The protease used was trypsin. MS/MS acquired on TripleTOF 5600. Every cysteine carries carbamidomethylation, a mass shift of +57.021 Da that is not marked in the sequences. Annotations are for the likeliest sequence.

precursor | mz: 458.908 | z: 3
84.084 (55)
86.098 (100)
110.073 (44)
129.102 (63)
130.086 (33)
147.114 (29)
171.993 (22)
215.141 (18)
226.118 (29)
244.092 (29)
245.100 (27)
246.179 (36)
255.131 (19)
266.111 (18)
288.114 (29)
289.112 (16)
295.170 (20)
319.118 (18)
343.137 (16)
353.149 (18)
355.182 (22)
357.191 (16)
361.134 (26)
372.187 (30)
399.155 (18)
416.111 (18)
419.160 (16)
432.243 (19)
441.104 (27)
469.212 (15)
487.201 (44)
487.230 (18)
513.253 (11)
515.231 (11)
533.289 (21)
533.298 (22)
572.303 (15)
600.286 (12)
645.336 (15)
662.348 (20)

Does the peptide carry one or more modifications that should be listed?
No.

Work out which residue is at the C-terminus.
K, that is, lysine.

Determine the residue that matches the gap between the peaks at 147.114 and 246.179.
For a gap of 99.065, the match is valine (V), with residue mass 99.068.

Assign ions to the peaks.
147.114 y1 | 246.179 y2 | 432.243 y4 | 533.289 y5 | 662.348 y6 | 372.187 b3 | 357.191 b6 2+ | 129.102 y1-H2O | 130.086 y1-NH3 | 226.118 b2-H2O | 469.212 b4-H2O | 86.098 imm(L/I)

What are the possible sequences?
#1 DKQDILETADVK (0.99)

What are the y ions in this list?
y1, y2, y4, y5 and y6.

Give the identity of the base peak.
The ion imm(L/I) gives the peak at m/z 86.098; it corresponds to the immonium ion of leucine or isoleucine.

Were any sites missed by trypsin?
It contains 1, located after K2.

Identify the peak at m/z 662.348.
That's y6 at m/z 662.348, in other words the last 6 residues (ETADVK), charge 1+.